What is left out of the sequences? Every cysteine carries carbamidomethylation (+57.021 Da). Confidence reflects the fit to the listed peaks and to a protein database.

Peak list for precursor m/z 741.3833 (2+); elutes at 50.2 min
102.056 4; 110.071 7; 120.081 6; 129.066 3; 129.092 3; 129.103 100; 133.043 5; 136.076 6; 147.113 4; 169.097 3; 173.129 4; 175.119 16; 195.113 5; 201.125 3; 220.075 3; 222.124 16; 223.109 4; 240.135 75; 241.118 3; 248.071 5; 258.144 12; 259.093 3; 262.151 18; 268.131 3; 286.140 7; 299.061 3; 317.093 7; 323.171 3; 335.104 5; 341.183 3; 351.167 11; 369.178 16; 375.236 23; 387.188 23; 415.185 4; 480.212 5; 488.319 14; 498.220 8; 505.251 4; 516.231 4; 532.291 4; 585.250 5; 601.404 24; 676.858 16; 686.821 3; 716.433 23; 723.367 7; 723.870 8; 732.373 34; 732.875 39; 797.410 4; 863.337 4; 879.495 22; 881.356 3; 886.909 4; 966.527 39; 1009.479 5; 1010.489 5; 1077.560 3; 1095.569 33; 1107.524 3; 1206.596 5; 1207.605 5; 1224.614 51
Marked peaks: 175.119 y1 +R; 262.151 y2 +S; 375.236 y3 +L; 488.319 y4 +I; 601.404 y5 +L; 716.433 y6 +D; 879.495 y7 +Y; 966.527 y8 +S; 1095.569 y9 +E; 1224.614 y10 +E; 676.858 y11^2 +K; 258.144 b2 +EK; 387.188 b3 +E; 516.231 b4 +E; 881.356 b7 +SYD; 1107.524 b9 +LI; 1077.560 y9-H2O; 1206.596 y10-H2O; 240.135 b2-H2O; 241.118 b2-NH3; 369.178 b3-H2O; 498.220 b4-H2O; 585.250 b5-H2O; 863.337 b7-H2O; 102.056 a1; 732.373 precursor-H2O^2; 173.129 internal-LS-CO; 201.125 internal-LS; 259.093 internal-EE; 136.076 imm(Y); 732.875 precursor-H2O^2 M+1; 1207.605 y10-H2O M+1
Leading candidate: EKEESYDLILSR, confident
Formula: C64H104N16O24
Monoisotopic mass: 1480.7409 Da
Error: +7.5 ppm
Bond coverage: 11 of 11
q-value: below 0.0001
Taxon: Mus musculus
Residues the ladder does not order: none

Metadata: Derived from Mus musculus. Recorded for this sample: material: brain tryptic digest; dose: 100 ng peptide injected. Proteins were digested with trypsin. Fragmentation by HCD; spectra measured on Q Exactive.